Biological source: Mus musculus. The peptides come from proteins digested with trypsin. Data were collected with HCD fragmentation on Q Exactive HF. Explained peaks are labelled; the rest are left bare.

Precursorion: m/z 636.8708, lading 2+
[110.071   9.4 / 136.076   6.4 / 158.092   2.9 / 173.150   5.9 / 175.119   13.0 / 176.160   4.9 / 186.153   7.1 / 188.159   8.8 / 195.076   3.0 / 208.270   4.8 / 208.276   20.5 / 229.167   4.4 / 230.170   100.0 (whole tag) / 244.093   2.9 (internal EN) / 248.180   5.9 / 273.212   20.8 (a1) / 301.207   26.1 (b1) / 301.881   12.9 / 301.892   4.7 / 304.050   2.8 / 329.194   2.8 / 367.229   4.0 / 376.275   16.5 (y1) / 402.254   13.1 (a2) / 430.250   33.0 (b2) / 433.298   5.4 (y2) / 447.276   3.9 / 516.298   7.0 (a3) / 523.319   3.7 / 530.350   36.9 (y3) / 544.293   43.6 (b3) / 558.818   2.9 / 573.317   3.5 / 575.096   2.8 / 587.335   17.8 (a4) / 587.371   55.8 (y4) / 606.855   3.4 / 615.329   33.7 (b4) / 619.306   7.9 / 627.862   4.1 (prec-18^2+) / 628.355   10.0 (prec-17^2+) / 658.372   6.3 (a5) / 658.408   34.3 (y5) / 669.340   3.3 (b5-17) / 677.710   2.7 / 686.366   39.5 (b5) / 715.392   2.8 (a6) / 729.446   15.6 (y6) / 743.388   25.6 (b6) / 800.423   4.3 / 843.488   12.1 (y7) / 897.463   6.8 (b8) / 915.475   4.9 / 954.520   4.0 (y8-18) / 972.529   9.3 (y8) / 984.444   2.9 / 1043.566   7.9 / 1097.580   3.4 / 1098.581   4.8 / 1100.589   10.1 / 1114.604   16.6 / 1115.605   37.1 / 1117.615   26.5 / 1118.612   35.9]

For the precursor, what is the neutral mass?
That works out to 1271.727 Da: (m/z − 1.00728) × 2.

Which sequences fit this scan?
(tmt)-AENAAGPGK(tmt)
How sure: 0.99
Lower-ranked matches: none found

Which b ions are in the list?
b1, b2, b3, b4, b5, b6 and b8.